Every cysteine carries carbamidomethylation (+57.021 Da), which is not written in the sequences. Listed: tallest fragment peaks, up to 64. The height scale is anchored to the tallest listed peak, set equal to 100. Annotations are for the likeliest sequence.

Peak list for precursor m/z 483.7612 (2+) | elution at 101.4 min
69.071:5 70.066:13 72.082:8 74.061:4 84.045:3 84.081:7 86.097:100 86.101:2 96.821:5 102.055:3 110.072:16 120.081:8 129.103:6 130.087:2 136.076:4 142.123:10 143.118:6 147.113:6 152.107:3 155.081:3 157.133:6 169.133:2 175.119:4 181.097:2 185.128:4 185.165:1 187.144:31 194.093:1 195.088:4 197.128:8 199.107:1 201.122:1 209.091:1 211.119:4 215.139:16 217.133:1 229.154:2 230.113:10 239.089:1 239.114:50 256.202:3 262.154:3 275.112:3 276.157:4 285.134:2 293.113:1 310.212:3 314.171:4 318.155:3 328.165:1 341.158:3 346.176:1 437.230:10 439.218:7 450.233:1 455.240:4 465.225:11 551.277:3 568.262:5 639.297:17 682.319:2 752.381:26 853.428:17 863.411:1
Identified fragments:
ion	m/z
y1+	147.11
y2+	276.16
y3+	439.22
y4+	568.26
y5+	639.30
y6+	752.38
y7+	853.43
b2+	215.14
y1-H2O+	129.10
y1-NH3+	130.09
b2-H2O+	197.13
b3-H2O+	310.21
a2+	187.14
internal LA-CO	157.13
internal LA	185.13
internal EY	293.11
internal LAE	314.17
immonium T	74.06
immonium E-H2O	84.05
immonium K-NH3	84.08
immonium L/I	86.10
immonium E	102.06
immonium Y	136.08
Best hit: ITLAEYEK - near certain
Modifications: none
Molecular formula: C44H71N9O15
Theoretical neutral mass: 965.5070 Da
Mass error: +0.9 ppm
Bond coverage: 7 of 7
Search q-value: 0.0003
Neutral mass: 965.508 Da
Order taken from the database: none

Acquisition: Conditions of this sample: organism: Synechococcus; treatment: uninfected. The peptides come from proteins digested with trypsin. The mass spectrometer used was Q Exactive, with HCD as the fragmentation method.